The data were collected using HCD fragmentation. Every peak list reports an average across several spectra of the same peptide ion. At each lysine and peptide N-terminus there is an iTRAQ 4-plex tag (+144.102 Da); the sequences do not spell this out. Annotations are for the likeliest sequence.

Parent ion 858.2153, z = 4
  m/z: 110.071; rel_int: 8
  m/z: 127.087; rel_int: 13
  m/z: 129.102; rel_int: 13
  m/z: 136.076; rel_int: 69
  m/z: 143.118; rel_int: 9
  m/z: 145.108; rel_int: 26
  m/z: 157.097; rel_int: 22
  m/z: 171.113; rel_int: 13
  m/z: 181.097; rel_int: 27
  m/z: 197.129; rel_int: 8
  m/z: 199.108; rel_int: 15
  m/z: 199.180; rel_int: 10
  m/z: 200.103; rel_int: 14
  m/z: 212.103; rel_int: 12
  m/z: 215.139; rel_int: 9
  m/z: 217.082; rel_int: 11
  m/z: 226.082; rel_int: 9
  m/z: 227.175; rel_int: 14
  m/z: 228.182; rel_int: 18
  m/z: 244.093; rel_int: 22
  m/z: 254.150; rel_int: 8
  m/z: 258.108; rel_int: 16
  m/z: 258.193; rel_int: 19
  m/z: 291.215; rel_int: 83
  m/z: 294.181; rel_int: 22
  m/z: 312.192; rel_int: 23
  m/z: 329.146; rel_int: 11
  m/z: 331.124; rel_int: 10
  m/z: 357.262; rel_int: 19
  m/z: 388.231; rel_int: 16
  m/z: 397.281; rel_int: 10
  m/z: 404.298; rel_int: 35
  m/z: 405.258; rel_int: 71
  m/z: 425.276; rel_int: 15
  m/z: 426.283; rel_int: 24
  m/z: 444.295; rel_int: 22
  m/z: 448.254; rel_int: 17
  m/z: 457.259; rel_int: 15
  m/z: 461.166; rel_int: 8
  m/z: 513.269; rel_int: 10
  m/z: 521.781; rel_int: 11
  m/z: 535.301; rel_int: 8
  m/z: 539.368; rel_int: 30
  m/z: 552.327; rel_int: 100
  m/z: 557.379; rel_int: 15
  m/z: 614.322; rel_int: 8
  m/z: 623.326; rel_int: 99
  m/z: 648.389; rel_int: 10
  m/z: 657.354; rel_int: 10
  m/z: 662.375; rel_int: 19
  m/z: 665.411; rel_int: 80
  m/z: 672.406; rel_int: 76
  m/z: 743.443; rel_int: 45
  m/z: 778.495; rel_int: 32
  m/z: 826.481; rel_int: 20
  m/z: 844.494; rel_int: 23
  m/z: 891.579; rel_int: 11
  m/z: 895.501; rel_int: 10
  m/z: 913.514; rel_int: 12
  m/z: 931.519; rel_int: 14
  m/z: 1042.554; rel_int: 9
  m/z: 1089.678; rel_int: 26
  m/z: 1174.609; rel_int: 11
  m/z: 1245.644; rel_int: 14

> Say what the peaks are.
y1 +K (291.22), y2 +N (405.26), y3 +F (552.33), y4 +L (665.41), y5 +I (778.50), y6 +L (891.58), y8 +PT (1089.68), b1 +L (258.19), b2 +V (357.26), b3 +S (444.30), b4 +I (557.38), b5 +D (672.41), b6 +A (743.44), b7 +T (844.49), b8 +S (931.52), b10 +EN (1174.61), b11 +A (1245.64), y2-NH3 (388.23), y3-NH3 (535.30), y4-NH3 (648.39), b3-H2O (426.28), b4-H2O (539.37), b7-H2O (826.48), b8-H2O (913.51), b9-H2O (1042.55), GI-CO internal (143.12), GI internal (171.11), PT-H2O internal (181.10), IT-H2O internal (197.13), PT internal (199.11), LI-CO internal (199.18), AQ internal (200.10), IT internal (215.14), SE internal (217.08), EN-H2O internal (226.08), LI internal (227.18), EN internal (244.09), QE internal (258.11), PTL-H2O internal (294.18), PTL internal (312.19), AQE internal (329.15), SEN internal (331.12), PTLI internal (425.28), Imm-Y (136.08), cleaved tag (145.11)

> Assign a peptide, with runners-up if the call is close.
LVSIDATSENALAQEYGITGYPTLILFNK [confident]

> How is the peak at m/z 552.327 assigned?
m/z 552.327 represents y3, namely the last 3 residues (FNK), charge 1+.

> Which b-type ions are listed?
b1, b2, b3, b4, b5, b6, b7, b8, b10 and b11.